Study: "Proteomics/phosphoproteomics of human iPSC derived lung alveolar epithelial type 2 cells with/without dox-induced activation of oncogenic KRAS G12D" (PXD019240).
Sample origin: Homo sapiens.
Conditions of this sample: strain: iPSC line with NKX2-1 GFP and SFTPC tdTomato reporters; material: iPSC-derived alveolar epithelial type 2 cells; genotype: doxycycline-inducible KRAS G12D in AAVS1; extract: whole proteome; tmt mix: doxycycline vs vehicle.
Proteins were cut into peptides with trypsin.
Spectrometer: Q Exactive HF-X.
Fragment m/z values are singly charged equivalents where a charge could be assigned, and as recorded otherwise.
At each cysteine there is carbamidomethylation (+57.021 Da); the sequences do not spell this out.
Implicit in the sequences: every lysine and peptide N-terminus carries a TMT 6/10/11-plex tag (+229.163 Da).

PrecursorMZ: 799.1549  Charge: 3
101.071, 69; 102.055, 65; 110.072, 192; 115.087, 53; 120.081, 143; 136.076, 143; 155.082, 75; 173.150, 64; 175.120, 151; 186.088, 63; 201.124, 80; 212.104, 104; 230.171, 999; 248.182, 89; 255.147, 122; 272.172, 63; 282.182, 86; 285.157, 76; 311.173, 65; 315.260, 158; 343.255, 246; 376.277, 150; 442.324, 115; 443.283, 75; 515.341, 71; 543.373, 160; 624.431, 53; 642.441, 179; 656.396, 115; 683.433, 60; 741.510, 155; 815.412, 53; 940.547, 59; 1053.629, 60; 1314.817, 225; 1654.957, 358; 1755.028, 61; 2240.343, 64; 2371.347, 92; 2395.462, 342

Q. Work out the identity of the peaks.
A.
- y1, 175.120
- y2, 272.172
- y9, 1314.817
- y12, 1654.957
- b1, 343.255
- b2, 442.324
- b3, 543.373
- b4, 642.441
- b5, 741.510
- y2-NH3, 255.147
- b4-H2O, 624.431
- a1, 315.260
- p, 2395.462
- Q immonium, 101.071
- tag ion, 230.171

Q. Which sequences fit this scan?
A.
1. IVTVVPQDTKLVLQMPR	0.99